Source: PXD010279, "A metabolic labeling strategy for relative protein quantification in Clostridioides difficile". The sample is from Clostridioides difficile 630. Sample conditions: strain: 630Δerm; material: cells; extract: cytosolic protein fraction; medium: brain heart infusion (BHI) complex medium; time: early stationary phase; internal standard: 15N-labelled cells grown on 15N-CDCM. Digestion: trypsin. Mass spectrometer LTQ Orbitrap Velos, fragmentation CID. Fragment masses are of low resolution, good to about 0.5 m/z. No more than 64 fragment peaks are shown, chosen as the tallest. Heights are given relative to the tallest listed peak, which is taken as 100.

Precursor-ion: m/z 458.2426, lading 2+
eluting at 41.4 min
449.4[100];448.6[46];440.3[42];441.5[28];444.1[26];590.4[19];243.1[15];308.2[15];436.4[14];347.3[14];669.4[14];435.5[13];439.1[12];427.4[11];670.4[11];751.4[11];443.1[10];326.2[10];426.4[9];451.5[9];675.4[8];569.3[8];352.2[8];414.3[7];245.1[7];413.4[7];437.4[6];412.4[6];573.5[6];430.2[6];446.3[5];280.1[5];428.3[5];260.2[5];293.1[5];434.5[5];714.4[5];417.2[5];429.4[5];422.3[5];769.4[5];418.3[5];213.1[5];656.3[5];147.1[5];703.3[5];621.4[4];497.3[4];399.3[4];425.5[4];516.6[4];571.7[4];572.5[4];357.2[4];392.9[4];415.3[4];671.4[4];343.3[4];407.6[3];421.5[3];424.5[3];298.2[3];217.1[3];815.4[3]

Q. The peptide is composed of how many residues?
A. 8 amino acid residues.

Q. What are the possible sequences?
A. [-17.0265]-QTLENSLK 0.95

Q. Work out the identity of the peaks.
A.
y1+	147.1
b2+	213.1
y2-NH3+	243.1
y2+	260.2
a3+	298.2
b3-H2O+	308.2
b3+	326.2
y3+	347.3
precursor-H2O++	449.4
b5+	569.3
y5+	590.4
b6+	656.3
y6+	703.3
b7-H2O+	751.4
b7+	769.4

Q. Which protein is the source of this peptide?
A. Arginine--tRNA ligase (argS, Q189Q7), residues 549 to 556.

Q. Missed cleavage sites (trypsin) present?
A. Zero missed sites.